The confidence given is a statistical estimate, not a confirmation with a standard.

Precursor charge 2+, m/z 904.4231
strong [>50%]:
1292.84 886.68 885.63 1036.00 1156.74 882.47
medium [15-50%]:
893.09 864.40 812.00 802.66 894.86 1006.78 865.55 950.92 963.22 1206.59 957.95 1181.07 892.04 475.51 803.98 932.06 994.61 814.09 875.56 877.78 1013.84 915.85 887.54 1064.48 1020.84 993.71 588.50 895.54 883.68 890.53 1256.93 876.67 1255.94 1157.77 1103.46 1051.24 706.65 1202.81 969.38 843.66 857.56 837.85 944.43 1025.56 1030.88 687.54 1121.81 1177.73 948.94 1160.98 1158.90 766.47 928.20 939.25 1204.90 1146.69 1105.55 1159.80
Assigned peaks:
y11 1292.84
y7 802.66
b9 1006.78
y4 475.51
y8 915.85
y5 588.50
precursor-H2O^2+ 895.54
b11-H2O 1202.81
y6 687.54
b10 1121.81
y10 1177.73
Candidate sequences:
1) EDATVDDFIDVIEGNR (90%)
Monoisotopic mass: 1806.8272 Da; Explained intensity: 19%; Bond coverage: 7 of 15; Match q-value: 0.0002; Protein match: OBG-type G domain-containing protein (SELMODRAFT_118203, D8QNY3); Residues: 221-236; Taxon: Selaginella moellendorffii; Stretches of unproven order: E1-V5, D7-F8, E13-R16

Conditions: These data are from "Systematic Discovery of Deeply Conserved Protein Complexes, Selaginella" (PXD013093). Species: Selaginella moellendorffii. Peptides were produced with trypsin as the protease. The instrument was Orbitrap Fusion Lumos. Expect fragment mass errors of up to 0.5 m/z.